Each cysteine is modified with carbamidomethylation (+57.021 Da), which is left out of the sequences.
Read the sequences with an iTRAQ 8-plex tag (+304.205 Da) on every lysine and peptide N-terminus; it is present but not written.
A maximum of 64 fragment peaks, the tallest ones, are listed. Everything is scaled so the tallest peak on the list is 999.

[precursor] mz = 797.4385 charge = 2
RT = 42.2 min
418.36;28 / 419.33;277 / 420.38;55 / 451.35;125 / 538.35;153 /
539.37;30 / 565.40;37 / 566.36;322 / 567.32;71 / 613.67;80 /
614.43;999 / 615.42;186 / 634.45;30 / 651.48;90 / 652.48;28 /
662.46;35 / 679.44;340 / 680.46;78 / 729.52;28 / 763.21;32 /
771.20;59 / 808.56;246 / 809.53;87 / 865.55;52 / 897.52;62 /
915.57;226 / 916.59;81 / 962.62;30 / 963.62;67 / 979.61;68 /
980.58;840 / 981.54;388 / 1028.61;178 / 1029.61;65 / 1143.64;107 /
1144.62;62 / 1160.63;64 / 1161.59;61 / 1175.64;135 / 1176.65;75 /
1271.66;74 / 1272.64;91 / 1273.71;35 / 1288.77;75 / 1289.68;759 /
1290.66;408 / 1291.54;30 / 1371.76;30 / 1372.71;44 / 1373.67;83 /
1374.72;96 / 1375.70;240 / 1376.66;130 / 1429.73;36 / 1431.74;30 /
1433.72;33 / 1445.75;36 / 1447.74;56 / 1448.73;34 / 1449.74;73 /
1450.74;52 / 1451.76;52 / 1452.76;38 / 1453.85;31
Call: NFIEGDYK
Match confidence: 0.99
Elemental formula: C59[13C]14H112N16[15N]2O21
Theoretical neutral mass: 1592.8660 Da
Bond coverage: 7 of 7
Neutral mass: 1592.862 Da
Residues whose order the peaks leave open: none
Annotation:
418.36;28 (unknown) / 419.33;277 (b1) / 420.38;55 (b1 iso1) / 451.35;125 (y1) / 538.35;153 (a2) /
539.37;30 (unknown) / 565.40;37 (unknown) / 566.36;322 (b2) / 567.32;71 (b2 iso1) / 613.67;80 (unknown) /
614.43;999 (y2) / 615.42;186 (y2 iso1) / 634.45;30 (unknown) / 651.48;90 (a3) / 652.48;28 (unknown) /
662.46;35 (b3-NH3) / 679.44;340 (b3) / 680.46;78 (b3 iso1) / 729.52;28 (y3) / 763.21;32 (unknown) /
771.20;59 (unknown) / 808.56;246 (b4) / 809.53;87 (b4 iso1) / 865.55;52 (b5) / 897.52;62 (y5-H2O) /
915.57;226 (y5) / 916.59;81 (y5 iso1) / 962.62;30 (b6-H2O) / 963.62;67 (b6-NH3) / 979.61;68 (unknown) /
980.58;840 (b6) / 981.54;388 (b6 iso1) / 1028.61;178 (y6) / 1029.61;65 (y6 iso1) / 1143.64;107 (b7) /
1144.62;62 (b7 iso1) / 1160.63;64 (unknown) / 1161.59;61 (unknown) / 1175.64;135 (y7) / 1176.65;75 (y7 iso1) /
1271.66;74 (unknown) / 1272.64;91 (unknown) / 1273.71;35 (unknown) / 1288.77;75 (unknown) / 1289.68;759 (unknown) /
1290.66;408 (unknown) / 1291.54;30 (unknown) / 1371.76;30 (unknown) / 1372.71;44 (unknown) / 1373.67;83 (unknown) /
1374.72;96 (unknown) / 1375.70;240 (unknown) / 1376.66;130 (unknown) / 1429.73;36 (unknown) / 1431.74;30 (unknown) /
1433.72;33 (unknown) / 1445.75;36 (unknown) / 1447.74;56 (unknown) / 1448.73;34 (unknown) / 1449.74;73 (unknown) /
1450.74;52 (unknown) / 1451.76;52 (unknown) / 1452.76;38 (unknown) / 1453.85;31 (unknown)

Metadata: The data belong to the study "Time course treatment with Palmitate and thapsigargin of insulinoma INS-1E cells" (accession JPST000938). Sample organism: Rattus rattus. Proteolytic enzyme: trypsin. Tandem mass spectra were obtained on LTQ Orbitrap Velos by means of CID fragmentation. Fragment tolerance: 0.5 m/z.